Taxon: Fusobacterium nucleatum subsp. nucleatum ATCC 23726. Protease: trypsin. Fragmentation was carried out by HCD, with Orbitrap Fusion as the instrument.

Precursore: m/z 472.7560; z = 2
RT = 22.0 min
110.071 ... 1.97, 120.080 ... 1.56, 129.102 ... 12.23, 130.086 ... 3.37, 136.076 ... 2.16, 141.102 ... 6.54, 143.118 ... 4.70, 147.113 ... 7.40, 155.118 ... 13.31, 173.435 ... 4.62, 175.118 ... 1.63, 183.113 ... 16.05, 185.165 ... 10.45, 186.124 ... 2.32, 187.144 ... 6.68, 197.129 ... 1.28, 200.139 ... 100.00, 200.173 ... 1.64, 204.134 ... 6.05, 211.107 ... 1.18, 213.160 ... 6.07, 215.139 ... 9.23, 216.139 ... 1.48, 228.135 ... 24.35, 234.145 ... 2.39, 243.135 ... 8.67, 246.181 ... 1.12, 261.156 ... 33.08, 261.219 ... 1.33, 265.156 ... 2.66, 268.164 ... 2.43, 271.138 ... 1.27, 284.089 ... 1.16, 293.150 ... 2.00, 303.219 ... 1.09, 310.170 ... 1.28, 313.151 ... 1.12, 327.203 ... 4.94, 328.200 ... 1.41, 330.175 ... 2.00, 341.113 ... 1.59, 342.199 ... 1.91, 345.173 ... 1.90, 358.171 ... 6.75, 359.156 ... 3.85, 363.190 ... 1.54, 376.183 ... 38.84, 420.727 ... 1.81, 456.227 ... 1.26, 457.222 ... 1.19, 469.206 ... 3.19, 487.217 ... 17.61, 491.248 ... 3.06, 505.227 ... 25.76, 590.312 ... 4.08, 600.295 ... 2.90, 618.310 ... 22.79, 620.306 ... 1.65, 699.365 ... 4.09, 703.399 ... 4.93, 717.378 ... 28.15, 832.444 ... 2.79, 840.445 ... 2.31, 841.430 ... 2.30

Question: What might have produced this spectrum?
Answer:
1) NIVIEN[+0.9840]GGK: very high, 99%

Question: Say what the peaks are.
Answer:
mz,ion
129.10,y1-H2O
130.09,y1-NH3
147.11,y1
185.17,int. IV-CO
186.12,y2-H2O
200.14,a2
204.13,y2
211.11,b2-NH3
213.16,int. IV
215.14,int. IE-CO
228.14,b2
243.14,int. IE
261.16,y3
327.20,b3
358.17,y4-H2O
359.16,y4-NH3
376.18,y4
487.22,y5-H2O
505.23,y5
600.30,y6-H2O
618.31,y6
699.37,y7-H2O
717.38,y7

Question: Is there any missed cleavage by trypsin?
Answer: No missed sites.

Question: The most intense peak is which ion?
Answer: Peak m/z 200.139 -> a2: the first 2 residues (NI), charge 1+, minus CO.

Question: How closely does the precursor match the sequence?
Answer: The computed m/z is 472.7560; the error is therefore 0.0 ppm.